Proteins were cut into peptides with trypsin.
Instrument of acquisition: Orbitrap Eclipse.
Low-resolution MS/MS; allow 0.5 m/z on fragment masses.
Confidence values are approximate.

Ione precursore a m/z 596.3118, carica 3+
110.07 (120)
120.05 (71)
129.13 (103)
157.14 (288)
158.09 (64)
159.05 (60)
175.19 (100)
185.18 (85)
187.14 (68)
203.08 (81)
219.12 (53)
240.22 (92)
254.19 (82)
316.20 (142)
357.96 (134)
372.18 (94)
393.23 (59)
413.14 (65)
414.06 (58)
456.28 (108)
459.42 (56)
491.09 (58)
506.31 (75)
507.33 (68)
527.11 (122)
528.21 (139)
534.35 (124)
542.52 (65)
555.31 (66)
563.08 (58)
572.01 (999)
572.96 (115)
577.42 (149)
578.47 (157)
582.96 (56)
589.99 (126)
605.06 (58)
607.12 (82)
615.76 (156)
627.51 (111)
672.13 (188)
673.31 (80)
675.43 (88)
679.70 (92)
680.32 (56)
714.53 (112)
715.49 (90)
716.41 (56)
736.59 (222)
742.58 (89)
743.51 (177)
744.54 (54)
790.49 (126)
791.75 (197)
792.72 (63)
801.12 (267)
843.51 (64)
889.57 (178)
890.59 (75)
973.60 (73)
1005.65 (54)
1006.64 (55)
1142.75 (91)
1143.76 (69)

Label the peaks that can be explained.
- y1, 175.19
- y4, 459.42
- y6, 675.43
- y7, 790.49
- y8, 889.57
- y11, 1142.75
- y11++, 572.01
- y14++, 736.59
- b2, 203.08
- b3, 316.20
- b7, 742.58
- y1-H2O, 157.14
- b2-H2O, 185.18
- y12-H2O++ or b6-H2O, 627.51
- y8 isotope, 890.59
- y11 isotope, 1143.76

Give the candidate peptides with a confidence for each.
- SDILSEPGVVDSEGKVR	firm

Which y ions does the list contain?
y1, y4, y6, y7, y8, y11 and y14.

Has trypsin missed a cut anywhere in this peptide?
Yes; the enzyme missed 1, after K15.

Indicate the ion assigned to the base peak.
It is y11++ at m/z 572.01: the last 11 residues (PGVVDSEGKVR), charge 2+.